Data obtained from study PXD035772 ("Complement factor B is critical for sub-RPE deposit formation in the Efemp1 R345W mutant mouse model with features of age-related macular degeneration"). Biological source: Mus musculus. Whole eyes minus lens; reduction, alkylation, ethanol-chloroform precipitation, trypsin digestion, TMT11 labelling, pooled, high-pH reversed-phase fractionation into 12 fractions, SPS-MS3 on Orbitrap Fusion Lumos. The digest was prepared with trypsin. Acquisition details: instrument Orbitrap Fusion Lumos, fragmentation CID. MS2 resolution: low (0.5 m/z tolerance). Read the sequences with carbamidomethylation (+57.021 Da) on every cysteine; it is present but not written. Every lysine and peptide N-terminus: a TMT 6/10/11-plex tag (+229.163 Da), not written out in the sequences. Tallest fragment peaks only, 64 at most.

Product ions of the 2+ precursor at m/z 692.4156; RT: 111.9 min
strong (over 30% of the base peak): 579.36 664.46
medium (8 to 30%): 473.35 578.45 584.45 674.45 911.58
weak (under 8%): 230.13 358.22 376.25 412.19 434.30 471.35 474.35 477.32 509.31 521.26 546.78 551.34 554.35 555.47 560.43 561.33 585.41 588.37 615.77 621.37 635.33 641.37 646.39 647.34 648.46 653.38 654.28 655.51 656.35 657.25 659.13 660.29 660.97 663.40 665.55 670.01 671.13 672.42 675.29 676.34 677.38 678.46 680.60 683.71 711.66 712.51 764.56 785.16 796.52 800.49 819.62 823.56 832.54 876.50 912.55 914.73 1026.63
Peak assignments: {"664.46": "b4-17", "473.35": "y2", "911.58": "b6", "584.45": "b3", "800.49": "y5", "912.55": "b6 M+1", "796.52": "b5", "663.40": "b4-18", "376.25": "y1", "665.55": "b4-17 M+1", "474.35": "y2 M+1", "471.35": "b2", "588.37": "y3", "585.41": "b3 M+1"}
Likeliest peptide: QLLPDDPK (0.95)
Modifications: only the fixed ones
Molecular formula: C57[13C]8H108N12[15N]2O18
Matched intensity: 51%
From protein: Zinc finger FYVE domain-containing protein 16 (Zfyve16, Q80U44)
Location: 145-152
Species: Mus musculus